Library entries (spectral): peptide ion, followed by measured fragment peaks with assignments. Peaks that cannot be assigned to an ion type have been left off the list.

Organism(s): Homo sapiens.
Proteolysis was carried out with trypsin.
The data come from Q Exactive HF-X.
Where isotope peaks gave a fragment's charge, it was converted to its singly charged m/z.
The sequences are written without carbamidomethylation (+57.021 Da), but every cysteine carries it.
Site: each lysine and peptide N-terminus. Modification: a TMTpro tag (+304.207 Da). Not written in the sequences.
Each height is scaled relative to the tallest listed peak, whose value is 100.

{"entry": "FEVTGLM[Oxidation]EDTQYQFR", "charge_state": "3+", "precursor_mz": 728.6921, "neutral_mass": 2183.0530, "msms": {"120.081": [64, "F immonium"], "136.076": [35, "Y immonium"], "143.118": [9, "int GL-CO"], "158.093": [12, "y1-NH3"], "171.113": [7, "int GL"], "175.119": [56, "y1"], "230.114": [6, "int TQ"], "277.085": [12, "int M[Oxidation]E"], "305.161": [6, "y2-NH3"], "305.214": [26, "intact tag"], "322.188": [19, "y2"], "424.289": [6, "a1"], "433.220": [7, "y3-NH3"], "450.247": [17, "y3"], "452.283": [32, "b1"], "553.331": [8, "a2"], "581.326": [91, "b2"], "613.310": [30, "y4"], "652.399": [8, "a3"], "680.395": [38, "b3"], "724.340": [11, "y5-NH3"], "741.368": [19, "y5"], "781.443": [21, "b4"], "820.454": [18, "b5-H2O"], "838.464": [100, "b5"], "842.416": [59, "y6"], "923.553": [12, "a6"], "951.548": [18, "b6"], "957.443": [42, "y7"], "1068.472": [14, "y8-H2O"], "1086.485": [50, "y8"], "1169.521": [29, "y9-CH4SO"], "1339.626": [8, "y11-CH4SO"]}}
Conf.: 99%